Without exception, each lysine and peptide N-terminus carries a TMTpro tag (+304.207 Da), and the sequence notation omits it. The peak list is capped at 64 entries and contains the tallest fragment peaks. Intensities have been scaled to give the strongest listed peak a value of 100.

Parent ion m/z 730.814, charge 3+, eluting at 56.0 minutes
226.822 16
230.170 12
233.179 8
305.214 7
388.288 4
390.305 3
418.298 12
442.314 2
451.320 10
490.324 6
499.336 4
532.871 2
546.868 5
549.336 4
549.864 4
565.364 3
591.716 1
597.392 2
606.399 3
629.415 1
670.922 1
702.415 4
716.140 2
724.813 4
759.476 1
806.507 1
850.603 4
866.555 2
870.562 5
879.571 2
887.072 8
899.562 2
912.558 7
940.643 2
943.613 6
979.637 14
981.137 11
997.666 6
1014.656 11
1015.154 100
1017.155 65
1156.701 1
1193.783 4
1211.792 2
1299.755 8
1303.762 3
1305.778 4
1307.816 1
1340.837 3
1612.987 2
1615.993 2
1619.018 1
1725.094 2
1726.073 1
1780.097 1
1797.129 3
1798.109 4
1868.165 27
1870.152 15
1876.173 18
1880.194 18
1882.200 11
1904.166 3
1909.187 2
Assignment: LKEITGGKK (99%)
Modifications: only the fixed ones
Monoisotopic mass: 2189.4254 Da
Share of listed intensity explained: 22%
Cleavages seen: 8 of 8
Residues the ladder does not order: none
Ions assigned:
- 979.637: b3
- 418.298: b1
- 451.320: y1
- 887.072: y8^2
- 305.214: intact tag
- 490.324: b3^2
- 997.666: y4
- 870.562: b8^2
- 546.868: b4^2
- 549.864: y5^2
- 499.336: y4^2
- 1193.783: b5
- 850.603: b2
- 724.813: precursor-H2O^3
- 1340.837: y7
- 606.399: y6^2
- 390.305: a1
- 1211.792: y6
- 940.643: y3
- 597.392: b5^2
- 442.314: y2^2
- 591.716: y8^3
- 670.922: y7^2
- 1307.816: b7

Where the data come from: Proteins were subjected to digestion with trypsin. Instrument | Orbitrap Fusion Lumos.